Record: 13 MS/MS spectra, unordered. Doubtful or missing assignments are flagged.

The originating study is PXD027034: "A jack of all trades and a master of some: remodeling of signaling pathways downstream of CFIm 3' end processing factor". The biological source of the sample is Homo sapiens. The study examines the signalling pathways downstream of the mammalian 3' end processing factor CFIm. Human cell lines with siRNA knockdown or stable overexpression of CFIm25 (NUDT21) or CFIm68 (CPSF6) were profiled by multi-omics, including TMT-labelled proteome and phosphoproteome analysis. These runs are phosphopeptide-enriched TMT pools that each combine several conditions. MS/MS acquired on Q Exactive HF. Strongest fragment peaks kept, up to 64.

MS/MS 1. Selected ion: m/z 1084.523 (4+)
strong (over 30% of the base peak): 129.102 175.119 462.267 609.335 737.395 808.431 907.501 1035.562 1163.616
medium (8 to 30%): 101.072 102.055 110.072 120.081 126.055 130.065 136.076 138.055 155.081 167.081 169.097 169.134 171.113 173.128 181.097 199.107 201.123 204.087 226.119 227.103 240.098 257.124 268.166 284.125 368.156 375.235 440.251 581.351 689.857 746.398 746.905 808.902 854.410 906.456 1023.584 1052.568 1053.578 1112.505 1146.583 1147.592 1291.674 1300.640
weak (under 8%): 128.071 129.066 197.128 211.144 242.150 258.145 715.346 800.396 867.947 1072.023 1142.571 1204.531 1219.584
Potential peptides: unassigned

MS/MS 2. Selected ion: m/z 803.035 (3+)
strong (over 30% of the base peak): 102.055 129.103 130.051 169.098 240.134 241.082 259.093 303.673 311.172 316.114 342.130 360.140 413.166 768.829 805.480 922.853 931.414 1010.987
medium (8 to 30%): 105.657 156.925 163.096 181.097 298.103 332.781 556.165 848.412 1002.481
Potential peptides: none found

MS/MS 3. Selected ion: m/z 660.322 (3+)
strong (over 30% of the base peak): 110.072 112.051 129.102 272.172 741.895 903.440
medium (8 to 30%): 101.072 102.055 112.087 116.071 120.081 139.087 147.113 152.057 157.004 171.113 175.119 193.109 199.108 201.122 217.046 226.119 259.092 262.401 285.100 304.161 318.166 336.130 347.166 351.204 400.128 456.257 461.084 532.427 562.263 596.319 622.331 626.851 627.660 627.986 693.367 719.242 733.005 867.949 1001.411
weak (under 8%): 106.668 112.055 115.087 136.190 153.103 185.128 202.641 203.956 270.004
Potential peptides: unknown

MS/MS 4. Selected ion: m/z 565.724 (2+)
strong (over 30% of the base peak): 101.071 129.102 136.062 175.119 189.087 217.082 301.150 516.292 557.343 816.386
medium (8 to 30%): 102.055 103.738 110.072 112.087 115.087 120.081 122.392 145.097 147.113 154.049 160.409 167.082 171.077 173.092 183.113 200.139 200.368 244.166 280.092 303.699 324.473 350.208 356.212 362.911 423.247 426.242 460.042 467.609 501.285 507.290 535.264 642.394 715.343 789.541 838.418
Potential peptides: no reliable match

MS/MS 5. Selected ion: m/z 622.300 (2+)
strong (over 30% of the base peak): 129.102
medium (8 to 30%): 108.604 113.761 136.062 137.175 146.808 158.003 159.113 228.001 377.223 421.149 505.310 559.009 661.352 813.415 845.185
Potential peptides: none found

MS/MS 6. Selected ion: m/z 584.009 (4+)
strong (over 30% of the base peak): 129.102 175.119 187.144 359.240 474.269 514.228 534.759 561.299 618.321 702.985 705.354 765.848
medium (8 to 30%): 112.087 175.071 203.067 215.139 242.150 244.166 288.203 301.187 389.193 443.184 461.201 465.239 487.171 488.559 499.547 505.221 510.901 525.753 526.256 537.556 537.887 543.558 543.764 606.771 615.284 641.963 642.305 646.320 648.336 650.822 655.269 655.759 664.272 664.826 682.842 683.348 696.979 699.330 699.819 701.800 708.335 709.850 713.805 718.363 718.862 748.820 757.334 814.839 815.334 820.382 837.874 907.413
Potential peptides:
- KNSS(+79.97)RDSGRGDSVSDSGSDALR	very weak
- KNS(+79.97)SRDSGRGDSVSDSGSDALR	very weak
- KNSSRDS(+79.97)GRGDSVSDSGSDALR	very weak
- KNSSRDSGRGDS(+79.97)VSDSGSDALR	very weak
Peaks accounted for, assuming the first: y1+ 175.12 | y2+ 288.20 | y3+ 359.24 | y4+ 474.27 | y5+ 561.30 | y6+ 618.32 | y7+ 705.35 | y8+ 820.38 | y9+ 907.41 | b12++ 664.27 | b12+++ 443.18 | b13++ 713.81 | b14+++ 505.22 | b15++ 814.84 | b15+++ 543.56 | b12-H3PO4++ 615.28 | b12-H2O++ 655.27 | b12-NH3++ 655.76 | b13-H3PO4++ 664.83 | b14-H3PO4++ 708.34 | b14-NH3++ 748.82 | b15-H3PO4++ 765.85 | b17-H3PO4++ 837.87 | internal DS-CO 175.07 | internal DS 203.07 | R-NH3 immonium 112.09 | b15++ M+1 815.33

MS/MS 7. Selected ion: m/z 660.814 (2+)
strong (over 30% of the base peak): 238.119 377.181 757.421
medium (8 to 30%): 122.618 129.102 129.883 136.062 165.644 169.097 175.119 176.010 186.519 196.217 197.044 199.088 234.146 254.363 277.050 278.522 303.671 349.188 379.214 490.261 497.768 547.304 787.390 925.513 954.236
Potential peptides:
- EVS(+79.97)PAPAVAGQSK	very strong
Monoisotopic mass: 1319.6122 Da
Explained intensity: 42%
Peaks accounted for: y2+ 234.15 | y5+ 490.26 | y8+ 757.42 | y8++ 379.21 | y10+ 925.51 | y1-H2O+ 129.10 | y11-H3PO4++ 497.77 | y12-H3PO4++ 547.30

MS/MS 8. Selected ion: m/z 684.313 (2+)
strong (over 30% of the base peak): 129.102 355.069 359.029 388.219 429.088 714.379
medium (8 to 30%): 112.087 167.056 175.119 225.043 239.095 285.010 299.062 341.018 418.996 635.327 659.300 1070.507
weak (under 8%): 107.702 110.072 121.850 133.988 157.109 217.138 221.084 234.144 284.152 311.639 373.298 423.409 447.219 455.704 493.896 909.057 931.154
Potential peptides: not identified

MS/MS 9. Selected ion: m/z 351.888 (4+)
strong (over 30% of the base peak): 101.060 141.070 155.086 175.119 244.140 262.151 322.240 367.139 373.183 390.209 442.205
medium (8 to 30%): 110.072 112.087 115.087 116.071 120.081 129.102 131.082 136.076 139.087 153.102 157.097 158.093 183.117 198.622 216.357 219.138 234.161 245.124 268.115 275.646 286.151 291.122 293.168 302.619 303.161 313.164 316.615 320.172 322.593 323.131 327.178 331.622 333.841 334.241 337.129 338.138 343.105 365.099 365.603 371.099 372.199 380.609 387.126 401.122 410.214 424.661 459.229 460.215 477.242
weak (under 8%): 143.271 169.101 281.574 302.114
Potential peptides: unassigned

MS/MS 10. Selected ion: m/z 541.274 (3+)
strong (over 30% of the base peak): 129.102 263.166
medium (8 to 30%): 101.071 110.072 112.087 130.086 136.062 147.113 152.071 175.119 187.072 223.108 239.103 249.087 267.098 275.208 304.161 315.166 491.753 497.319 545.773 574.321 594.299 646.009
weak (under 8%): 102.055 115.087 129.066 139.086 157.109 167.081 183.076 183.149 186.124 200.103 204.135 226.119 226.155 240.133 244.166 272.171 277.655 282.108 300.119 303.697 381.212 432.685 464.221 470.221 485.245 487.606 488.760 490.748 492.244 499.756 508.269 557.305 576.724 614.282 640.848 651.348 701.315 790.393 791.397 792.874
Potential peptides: unknown

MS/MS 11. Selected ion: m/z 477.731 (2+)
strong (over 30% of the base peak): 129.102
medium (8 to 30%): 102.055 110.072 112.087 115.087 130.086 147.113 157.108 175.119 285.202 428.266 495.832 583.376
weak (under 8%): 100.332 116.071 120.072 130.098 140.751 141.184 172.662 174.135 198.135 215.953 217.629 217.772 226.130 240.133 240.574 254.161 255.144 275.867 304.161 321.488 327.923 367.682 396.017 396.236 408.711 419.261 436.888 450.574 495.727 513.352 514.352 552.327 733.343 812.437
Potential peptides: no reliable match

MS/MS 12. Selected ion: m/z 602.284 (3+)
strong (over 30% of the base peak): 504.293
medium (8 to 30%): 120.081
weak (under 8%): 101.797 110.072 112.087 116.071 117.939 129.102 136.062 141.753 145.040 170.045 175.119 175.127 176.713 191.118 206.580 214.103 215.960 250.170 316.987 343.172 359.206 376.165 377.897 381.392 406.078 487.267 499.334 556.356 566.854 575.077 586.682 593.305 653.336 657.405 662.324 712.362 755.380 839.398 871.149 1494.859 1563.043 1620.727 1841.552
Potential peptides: unassigned

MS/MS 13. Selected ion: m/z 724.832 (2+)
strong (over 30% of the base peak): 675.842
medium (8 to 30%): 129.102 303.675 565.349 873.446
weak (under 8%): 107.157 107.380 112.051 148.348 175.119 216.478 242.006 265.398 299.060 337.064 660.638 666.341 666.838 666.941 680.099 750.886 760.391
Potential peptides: unknown